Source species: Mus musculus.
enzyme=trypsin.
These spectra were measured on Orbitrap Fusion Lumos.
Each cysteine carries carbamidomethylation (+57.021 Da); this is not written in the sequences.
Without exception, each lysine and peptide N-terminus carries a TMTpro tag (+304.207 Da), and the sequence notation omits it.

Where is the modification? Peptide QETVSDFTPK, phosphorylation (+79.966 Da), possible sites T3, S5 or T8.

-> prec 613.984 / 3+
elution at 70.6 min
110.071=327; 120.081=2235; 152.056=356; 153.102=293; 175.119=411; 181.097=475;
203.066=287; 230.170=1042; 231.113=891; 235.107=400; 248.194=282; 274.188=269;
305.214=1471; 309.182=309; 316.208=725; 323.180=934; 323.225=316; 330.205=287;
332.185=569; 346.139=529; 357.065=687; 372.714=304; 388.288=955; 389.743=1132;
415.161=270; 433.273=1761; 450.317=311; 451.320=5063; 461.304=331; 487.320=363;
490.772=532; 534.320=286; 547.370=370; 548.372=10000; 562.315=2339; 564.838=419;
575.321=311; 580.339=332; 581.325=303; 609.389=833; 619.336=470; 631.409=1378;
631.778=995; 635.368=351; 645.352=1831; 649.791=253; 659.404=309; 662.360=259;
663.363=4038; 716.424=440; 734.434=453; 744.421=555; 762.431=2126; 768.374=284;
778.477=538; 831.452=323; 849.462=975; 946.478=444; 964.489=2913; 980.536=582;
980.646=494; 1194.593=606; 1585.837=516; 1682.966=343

QETVSDFT(ph)PK, modified at T8. Checked against b5 at 849.462 and b6 at 964.489: T8 fits, no fit for S5. The site that agrees with b3 at 663.363, b4 at 762.431 and b6 at 964.489 is T8 and not T3.

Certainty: almost certain, 99%
Peaks accounted for:
| m/z | ion |
|---|---|
| 451.320 | y1 |
| 548.372 | y2 |
| 433.273 | b1 |
| 562.315 | b2 |
| 663.363 | b3 |
| 762.431 | b4 |
| 849.462 | b5 |
| 964.489 | b6 |
| 631.409 | y3-98 |
| 316.208 | y3-98(2+) |
| 778.477 | y4-98 |
| 389.743 | y4-98(2+) |
| 980.536 | y6-98 |
| 490.772 | y6-98(2+) |
| 645.352 | b3-18 |
| 744.421 | b4-18 |
| 831.452 | b5-18 |
| 946.478 | b6-18 |
| 1194.593 | b8-98 |
| 534.320 | a2 |
| 635.368 | a3 |
| 734.434 | a4 |
| 581.325 | precursor-98(3+) |
| 203.066 | int(SD) |
| 120.081 | immonium F |
| 305.214 | cleaved tag |